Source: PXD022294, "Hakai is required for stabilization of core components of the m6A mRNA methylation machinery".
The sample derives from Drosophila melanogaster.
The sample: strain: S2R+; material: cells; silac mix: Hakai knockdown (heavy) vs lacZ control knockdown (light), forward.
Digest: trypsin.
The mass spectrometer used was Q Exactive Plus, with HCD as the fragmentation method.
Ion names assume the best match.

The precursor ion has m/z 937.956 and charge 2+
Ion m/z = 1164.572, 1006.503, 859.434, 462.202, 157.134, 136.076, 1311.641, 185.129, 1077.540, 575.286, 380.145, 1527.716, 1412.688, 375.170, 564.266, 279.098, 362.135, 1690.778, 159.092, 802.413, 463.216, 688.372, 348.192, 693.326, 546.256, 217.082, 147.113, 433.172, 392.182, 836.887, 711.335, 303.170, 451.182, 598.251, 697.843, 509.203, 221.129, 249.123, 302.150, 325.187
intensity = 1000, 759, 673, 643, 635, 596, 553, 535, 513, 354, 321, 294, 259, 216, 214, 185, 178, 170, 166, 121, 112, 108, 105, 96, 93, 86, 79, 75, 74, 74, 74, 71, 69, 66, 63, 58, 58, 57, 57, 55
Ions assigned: 136.08 (Y immonium), 147.11 (y1), 157.13 (a2), 185.13 (b2), 217.08 (int(DT)), 221.13 (int(TF-CO)), 249.12 (int(TF)), 279.10 (int(YD)), 348.19 (b3), 362.14 (int(YDT-H2O)), 375.17 (y2), 380.15 (int(YDT)), 392.18 (int(IYD)), 451.18 (int(DTFS)), 462.20 (y3), 463.22 (b4), 546.26 (b5-H2O), 564.27 (b5), 575.29 (y4), 688.37 (y5), 693.33 (b6-H2O), 697.84 (y12-H2O++), 711.34 (b6), 802.41 (y6), 836.89 (y14-H2O++), 859.43 (y7), 1006.50 (y8), 1077.54 (y9), 1164.57 (y10), 1311.64 (y11), 1412.69 (y12), 1527.72 (y13), 1690.78 (y14)
Peptide: AIYDTFSAFGNILSC[Nethylmaleimide]K (99%)
Chemical formula: C86H127N19O26S | Protein: Polyadenylate-binding protein (pAbp, P21187) | Order taken from the database: A1-I2